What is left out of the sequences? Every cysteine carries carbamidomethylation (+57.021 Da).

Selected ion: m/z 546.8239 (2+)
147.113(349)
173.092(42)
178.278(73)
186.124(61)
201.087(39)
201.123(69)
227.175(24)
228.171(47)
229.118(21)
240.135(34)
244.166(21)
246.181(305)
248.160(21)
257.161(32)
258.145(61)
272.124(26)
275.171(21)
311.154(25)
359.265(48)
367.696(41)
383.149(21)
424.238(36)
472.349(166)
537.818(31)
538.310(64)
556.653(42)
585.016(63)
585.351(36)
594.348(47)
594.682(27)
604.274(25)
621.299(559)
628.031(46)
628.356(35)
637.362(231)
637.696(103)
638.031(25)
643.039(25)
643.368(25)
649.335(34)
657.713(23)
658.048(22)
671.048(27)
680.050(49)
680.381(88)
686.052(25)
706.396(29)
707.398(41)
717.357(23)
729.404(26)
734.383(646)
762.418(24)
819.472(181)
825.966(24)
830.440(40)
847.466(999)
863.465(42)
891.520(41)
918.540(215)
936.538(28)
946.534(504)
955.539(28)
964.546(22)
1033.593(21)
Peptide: RSYVDLLVK
Match confidence: confident
Modified residues: none
Molecular formula: C50H85N13O14
Theoretical neutral mass: 1091.6339 Da
Error: -0.6 ppm
Explained intensity: 72%
Bond coverage: 5 of 8
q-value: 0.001
From protein: Little elongation complex subunit 2 (ICE2, Q659A1)
Residues: 106-114
Precursor neutral mass: 1091.633 Da
Specificity: one end was not made by the enzyme
Order taken from the database: S2-D5
Identified fragments:
- 147.113: y1
- 201.123: DL-CO internal
- 227.175: LL internal
- 228.171: y2-H2O
- 229.118: DL internal
- 246.181: y2
- 311.154: b5++
- 359.265: y3
- 367.696: b6++
- 424.238: b7++
- 472.349: y4
- 537.818: parent-H2O++
- 538.310: parent-NH3++
- 604.274: b5-NH3
- 621.299: b5
- 717.357: b6-NH3
- 734.383: b6
- 819.472: a7
- 830.440: b7-NH3
- 847.466: b7
- 918.540: a8
- 936.538: y8
- 946.534: b8

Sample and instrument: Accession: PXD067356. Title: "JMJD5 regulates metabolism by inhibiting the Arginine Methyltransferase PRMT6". The study covers Homo sapiens and Mus musculus. Recorded for this sample: genotype: JMJD5 wild type. The digesting enzyme was trypsin. Instrument: Orbitrap Fusion Lumos; fragmentation: HCD.